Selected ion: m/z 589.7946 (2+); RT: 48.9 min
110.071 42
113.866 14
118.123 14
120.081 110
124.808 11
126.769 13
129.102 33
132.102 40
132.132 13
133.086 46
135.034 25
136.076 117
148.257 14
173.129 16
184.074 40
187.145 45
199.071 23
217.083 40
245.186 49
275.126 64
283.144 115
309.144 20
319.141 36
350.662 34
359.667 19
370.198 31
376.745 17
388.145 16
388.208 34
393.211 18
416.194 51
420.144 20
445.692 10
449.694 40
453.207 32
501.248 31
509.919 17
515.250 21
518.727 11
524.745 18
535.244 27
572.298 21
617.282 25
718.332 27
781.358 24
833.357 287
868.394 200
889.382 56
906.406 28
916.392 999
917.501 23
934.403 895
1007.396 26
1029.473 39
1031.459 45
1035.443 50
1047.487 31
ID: HHINDTDTIL, 0.99
PTMs: none
Calculated mass: 1177.5728 Da
Mass error: +1.6 ppm
Explained intensity: 65%
Backbone bonds with an ion: 7 of 9
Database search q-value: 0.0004
Source protein: Neutral amino acid transporter 9 (SLC38A9, Q8NBW4)
Location: 236-245
Observed mass: 1177.575 Da
Marked peaks: y1 = 132.102; y2 = 245.186; b2 = 275.126; b3 = 388.208; b5 = 617.282; b5^2 = 309.144; b6 = 718.332; b6^2 = 359.667; b7 = 833.357; b8 = 934.403; b9 = 1047.487; b3-H2O = 370.198; b6-H2O^2 = 350.662; b8-H2O = 916.392; b9-H2O = 1029.473; a8 = 906.406; internal-DT-H2O = 199.071; internal-DT = 217.083; imm. H = 110.071

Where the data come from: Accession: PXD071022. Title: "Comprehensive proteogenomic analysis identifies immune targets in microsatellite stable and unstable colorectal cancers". The sample derives from Homo sapiens. Experimental condition: material: primary tumor tissue (colon); clinical group: colorectal adenocarcinoma; extract: HLA class I peptides (W6/32 immunoprecipitation). Enzyme field: none; sample not digested. Instrument of acquisition: Orbitrap Ascend.